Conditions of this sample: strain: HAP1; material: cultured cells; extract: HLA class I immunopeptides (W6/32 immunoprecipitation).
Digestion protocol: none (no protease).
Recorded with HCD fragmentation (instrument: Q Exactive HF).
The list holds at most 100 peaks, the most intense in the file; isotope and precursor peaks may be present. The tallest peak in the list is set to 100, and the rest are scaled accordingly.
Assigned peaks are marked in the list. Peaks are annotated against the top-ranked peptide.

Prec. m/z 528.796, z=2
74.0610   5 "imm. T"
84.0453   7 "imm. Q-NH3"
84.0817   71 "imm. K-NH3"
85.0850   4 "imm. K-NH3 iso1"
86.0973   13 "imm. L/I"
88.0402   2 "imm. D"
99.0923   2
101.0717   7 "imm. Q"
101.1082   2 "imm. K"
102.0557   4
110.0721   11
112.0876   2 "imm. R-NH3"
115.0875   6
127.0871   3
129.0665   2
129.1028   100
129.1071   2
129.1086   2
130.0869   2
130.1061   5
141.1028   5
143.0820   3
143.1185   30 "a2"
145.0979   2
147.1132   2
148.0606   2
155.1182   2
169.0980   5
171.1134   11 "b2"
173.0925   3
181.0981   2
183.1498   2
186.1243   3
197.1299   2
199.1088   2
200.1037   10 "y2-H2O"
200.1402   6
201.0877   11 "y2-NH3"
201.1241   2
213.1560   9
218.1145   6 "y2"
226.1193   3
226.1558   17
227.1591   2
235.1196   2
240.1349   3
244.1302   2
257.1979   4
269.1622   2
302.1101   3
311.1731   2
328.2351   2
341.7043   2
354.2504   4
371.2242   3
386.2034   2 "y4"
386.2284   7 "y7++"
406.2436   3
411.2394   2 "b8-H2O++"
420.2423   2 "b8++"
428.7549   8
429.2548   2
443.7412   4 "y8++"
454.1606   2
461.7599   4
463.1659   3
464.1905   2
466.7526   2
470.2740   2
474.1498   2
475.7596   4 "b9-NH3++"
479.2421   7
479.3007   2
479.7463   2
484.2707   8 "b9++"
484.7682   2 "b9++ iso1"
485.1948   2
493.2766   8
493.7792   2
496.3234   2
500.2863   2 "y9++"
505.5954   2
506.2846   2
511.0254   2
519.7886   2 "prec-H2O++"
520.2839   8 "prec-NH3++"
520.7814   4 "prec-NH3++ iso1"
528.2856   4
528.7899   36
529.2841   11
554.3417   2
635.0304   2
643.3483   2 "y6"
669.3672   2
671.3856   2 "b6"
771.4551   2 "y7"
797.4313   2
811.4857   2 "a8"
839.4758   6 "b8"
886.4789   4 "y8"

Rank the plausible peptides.
GLDKRTPAQA
Est. probability: 0.99

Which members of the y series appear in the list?
y2, y4, y6, y7, y8 and y9.

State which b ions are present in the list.
b2, b6, b8 and b9.

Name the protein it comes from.
Protein FAM32A (FAM32A, Q9Y421), residues 54 to 63.

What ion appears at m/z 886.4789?
The signal at m/z 886.4789 is annotated y8: the last 8 residues (DKRTPAQA), charge 1+.